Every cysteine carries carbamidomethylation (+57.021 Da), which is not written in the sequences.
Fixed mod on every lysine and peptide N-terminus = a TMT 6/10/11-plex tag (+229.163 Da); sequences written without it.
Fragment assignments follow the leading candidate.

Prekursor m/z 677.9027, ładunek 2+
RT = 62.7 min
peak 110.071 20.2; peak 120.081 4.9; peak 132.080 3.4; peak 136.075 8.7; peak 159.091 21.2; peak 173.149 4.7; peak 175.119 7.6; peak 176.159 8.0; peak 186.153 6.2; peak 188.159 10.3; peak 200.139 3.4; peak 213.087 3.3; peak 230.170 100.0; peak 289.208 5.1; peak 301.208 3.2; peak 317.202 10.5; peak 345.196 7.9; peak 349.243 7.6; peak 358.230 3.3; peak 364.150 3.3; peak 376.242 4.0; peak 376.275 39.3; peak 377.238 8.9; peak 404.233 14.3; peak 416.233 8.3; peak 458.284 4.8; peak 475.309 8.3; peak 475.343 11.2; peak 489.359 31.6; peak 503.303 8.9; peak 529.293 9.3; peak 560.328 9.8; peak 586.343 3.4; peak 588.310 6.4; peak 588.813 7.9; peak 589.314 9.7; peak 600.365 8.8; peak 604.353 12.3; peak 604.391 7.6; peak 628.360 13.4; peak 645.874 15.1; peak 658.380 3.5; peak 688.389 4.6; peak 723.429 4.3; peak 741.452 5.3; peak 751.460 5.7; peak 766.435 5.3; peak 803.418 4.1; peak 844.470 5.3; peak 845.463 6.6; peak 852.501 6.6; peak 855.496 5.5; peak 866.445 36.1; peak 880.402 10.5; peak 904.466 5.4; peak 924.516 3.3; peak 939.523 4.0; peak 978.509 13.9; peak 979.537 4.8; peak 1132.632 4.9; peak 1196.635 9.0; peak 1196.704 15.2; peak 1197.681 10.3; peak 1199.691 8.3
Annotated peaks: 376.275 y_1+, 489.359 y_2+, 604.391 y_3+, 751.460 y_4+, 852.501 y_5+, 317.202 b_1+, 404.233 b_2+, 503.303 b_3+, 604.353 b_4+, 866.445 b_6+, 979.537 b_7+, 586.343 b_4-H2O+, 289.208 a_1+, 376.242 a_2+, 475.309 a_3+, 364.150 int TFD, 120.081 immonium F, 230.170 whole tag
Proposed peptide: SSVTFDIK (prob. 99%)
Modified residues: only the fixed ones | Elemental formula: C56[13C]8H105N11[15N]2O18 | Monoisotopic mass: 1353.7910 Da | Matched intensity: 46% | Bond coverage: 7 of 7 | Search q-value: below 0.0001 | Protein: Nucleolar complex protein 2 (Noc2, Q9VIF0) | Order not shown by the fragments: none

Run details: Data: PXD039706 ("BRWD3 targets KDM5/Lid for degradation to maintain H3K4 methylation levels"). The sample material stems from Drosophila melanogaster. Conditions of this sample: material: embryos; time: 18-24 h after egg laying; extract: anti-HA immunoprecipitation; mixed conditions: BRWD3-HA IP and Oregon-R control IP, 3 replicates each. Proteins were digested with trypsin. These are HCD spectra acquired on Orbitrap Fusion.